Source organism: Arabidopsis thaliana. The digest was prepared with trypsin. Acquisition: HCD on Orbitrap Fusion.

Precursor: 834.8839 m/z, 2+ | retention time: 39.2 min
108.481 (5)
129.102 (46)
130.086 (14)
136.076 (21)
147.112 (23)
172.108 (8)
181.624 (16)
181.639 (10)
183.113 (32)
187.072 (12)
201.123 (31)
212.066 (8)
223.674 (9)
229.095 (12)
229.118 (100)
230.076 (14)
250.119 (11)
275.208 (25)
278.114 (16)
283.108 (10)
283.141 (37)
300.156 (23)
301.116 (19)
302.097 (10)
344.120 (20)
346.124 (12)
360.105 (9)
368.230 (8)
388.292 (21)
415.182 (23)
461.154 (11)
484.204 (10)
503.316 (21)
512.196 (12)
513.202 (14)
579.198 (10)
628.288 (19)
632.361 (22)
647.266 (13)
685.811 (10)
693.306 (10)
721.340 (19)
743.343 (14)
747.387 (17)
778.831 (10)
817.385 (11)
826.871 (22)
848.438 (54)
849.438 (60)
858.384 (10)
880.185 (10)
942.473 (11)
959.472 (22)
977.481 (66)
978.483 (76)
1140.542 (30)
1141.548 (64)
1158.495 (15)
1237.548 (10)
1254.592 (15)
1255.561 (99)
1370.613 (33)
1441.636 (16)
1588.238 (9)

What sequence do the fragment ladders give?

In neutral form, the 2+ precursor at m/z 834.8839 has a mass of 1667.753 Da.

y series, C-terminal end first, starting from the mass of water plus a proton (19.018):
y1 147.112: +128.094 = K
y2 275.208: +128.096 = K
y3 388.292: +113.084 = L/I
y4 503.316: +115.024 = D
y5 632.361: +129.045 = E
y6 747.387: +115.026 = D
y7 848.438: +101.051 = T
y8 977.481: +129.043 = E
y9 1140.542: +163.061 = Y
y10 1254.592: +114.050 = N
From the end of the y ladder to the whole peptide (MH+): 414.17 = residues not identified by this step

b ladder, starting at 1.007 for a proton, read from the N-terminus:
b2 229.118: +228.111 = maybe D + L/I, or E + V, or M + P; order not shown
b3 300.156: +71.038 = A
b4 415.182: +115.026 = D

Partial sequence: (228.111 Da)ADNYETDEDLKK. Read L as L or I.

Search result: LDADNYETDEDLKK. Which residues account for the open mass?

LD accounts for the 228.111 gap (calc. 228.111).
Calculated mass 1667.753 Da; observed 1667.753 Da.

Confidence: near certain, 99%
Ions assigned: {"y(1)-18": 129.10, "y(1)-17": 130.09, "Y immonium": 136.08, "y(1)": 147.11, "a(2)": 201.12, "b(2)": 229.12, "y(2)": 275.21, "b(3)": 300.16, "internal ADN": 301.12, "internal DAD": 302.10, "internal ETD": 346.12, "internal DED": 360.11, "y(3)": 388.29, "b(4)": 415.18, "internal TDED": 461.15, "y(4)": 503.32, "b(5)-17": 512.20, "y(5)": 632.36, "y(6)": 747.39, "y(7)": 848.44, "y(8)-18": 959.47, "y(8)": 977.48, "y(8) M+1": 978.48, "y(9)": 1140.54, "y(10)-17": 1237.55, "y(10)": 1254.59}